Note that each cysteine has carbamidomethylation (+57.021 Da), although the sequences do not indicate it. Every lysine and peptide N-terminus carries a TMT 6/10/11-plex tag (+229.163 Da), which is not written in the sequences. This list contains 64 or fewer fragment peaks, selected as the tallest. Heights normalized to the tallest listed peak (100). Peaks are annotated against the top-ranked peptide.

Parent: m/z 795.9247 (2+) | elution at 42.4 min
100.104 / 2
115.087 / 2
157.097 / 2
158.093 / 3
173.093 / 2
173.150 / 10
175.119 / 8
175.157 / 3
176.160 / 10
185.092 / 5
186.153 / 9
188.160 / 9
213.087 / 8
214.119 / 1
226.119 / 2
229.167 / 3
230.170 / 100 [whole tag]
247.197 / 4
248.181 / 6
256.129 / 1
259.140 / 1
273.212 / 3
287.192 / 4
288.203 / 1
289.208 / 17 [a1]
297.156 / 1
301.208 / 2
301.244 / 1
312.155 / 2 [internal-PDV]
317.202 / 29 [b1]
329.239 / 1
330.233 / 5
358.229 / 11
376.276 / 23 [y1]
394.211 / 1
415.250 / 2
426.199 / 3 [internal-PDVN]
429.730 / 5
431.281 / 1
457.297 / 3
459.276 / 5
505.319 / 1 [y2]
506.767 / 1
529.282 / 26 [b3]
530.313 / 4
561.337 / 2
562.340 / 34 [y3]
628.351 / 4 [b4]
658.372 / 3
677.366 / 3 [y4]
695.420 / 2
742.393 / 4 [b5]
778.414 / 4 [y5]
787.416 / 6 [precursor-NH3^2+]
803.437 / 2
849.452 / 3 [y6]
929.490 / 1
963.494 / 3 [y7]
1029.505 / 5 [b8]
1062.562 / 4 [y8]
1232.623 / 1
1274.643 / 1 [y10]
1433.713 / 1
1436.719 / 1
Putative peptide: SPDVNATDGEK (99%)
Elemental formula: C61[13C]8H113N15[15N]2O25 | Calculated mass: 1589.8303 Da | Mass error: +2.9 ppm | Share of listed intensity explained: 63% | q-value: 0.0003 | Order taken from the database: P2-D3

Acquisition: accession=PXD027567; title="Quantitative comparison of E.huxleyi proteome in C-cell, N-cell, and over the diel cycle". The sample under study is from Emiliania huxleyi. Proteins were subjected to digestion with trypsin. Acquired on Q Exactive HF with HCD.